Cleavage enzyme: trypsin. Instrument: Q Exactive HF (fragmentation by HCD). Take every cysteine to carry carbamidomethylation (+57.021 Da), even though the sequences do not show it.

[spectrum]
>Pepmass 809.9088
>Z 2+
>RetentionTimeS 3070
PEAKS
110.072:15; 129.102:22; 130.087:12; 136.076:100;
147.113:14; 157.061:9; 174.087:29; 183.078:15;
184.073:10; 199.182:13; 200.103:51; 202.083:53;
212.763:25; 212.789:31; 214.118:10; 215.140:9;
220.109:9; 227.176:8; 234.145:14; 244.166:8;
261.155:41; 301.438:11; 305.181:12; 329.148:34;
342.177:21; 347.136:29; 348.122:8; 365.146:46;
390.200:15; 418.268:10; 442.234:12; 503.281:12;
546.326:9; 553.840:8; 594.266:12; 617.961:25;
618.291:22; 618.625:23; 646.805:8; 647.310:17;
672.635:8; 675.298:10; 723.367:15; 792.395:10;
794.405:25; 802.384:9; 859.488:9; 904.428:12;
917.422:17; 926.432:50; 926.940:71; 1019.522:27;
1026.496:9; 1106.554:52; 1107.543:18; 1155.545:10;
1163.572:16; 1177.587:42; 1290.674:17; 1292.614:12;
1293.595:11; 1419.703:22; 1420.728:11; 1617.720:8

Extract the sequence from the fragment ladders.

The neutral mass is 1617.803 Da for the 2+ precursor at m/z 809.9088.

From a start of water plus a proton (19.018), the y ions read from the C-terminal end:
y1 147.113: +128.095 = K
y2 234.145: +87.032 = S
y3 305.181: +71.036 = A
y4 418.268: +113.087 = L/I
y5 546.326: +128.058 = Q
y(n) 859.488: +313.162 = a stretch that the mass alone does not identify
y(n) 1019.522: +160.034 = C(+57.02)
y(n) 1106.554: +87.032 = S
y(n) 1177.587: +71.033 = A
y(n) 1290.674: +113.087 = L/I
y(n) 1419.703: +129.029 = E
Step from the last y ion to MH+: 199.11 = a gap that could be A + Q

Beginning at a proton (1.007), read the b ions from the N-terminus:
b2 200.103: +199.096 = a gap that could be A + Q
b3 329.148: +129.045 = E
b4 442.234: +113.086 = L/I

Partial sequence: <199.096>ELASC<313.162>QLASK. Any L could be I.

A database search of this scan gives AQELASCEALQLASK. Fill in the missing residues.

199.096: AQ, 199.096 by calculation
313.162: EAL, 313.164 by calculation
The whole peptide comes to 1617.803 Da, against 1617.803 measured.

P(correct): 99%
Assignments: 147.113: y1, 234.145: y2, 305.181: y3, 418.268: y4, 546.326: y5, 859.488: y8, 1019.522: y9, 1106.554: y10, 1177.587: y11, 1290.674: y12, 1419.703: y13, 200.103: b2, 329.148: b3, 442.234: b4, 129.102: y1-H2O, 130.087: y1-NH3, 183.078: b2-NH3